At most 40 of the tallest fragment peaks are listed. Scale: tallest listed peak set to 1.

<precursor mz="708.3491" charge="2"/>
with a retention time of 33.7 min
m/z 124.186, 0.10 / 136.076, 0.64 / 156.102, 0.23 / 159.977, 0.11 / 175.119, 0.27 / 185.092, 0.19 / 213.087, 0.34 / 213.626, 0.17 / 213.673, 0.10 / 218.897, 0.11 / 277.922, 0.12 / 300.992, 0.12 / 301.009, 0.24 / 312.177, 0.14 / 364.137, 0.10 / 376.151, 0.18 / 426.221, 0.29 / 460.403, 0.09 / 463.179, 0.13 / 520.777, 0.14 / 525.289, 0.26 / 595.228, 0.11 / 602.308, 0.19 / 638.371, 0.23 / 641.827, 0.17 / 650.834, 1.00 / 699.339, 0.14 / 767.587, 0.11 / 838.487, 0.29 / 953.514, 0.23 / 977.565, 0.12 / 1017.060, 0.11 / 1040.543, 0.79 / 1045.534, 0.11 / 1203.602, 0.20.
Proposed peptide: DPYSDK(+72.02)LVNHR (90%)
Elemental formula: C61H94N18O21
Precursor mass error: -0.3 ppm
Explained intensity: 74%
Backbone bonds with an ion: 10 of 10
Observed mass: 1414.684 Da
Order taken from the database: none
Annotated peaks:
136.076,immonium Y
175.119,y1+
185.092,a2+
213.087,b2+
312.177,y2+
376.151,b3+
426.221,y3+
463.179,b4+
520.777,y8++
525.289,y4+
602.308,y9++
638.371,y5+
641.827,y10-H2O++
650.834,y10++
699.339,precursor-H2O++
838.487,y6+
953.514,y7+
1040.543,y8+
1203.602,y9+

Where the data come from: In terms of species, the sample is from Frankliniella sp. BIOUG14947-G11. Sample conditions: material: whole insect; extract: anti-lactyllysine immunoaffinity enrichment. Proteolysis was carried out with trypsin. Note that the data were acquired on Q Exactive HF with HCD fragmentation.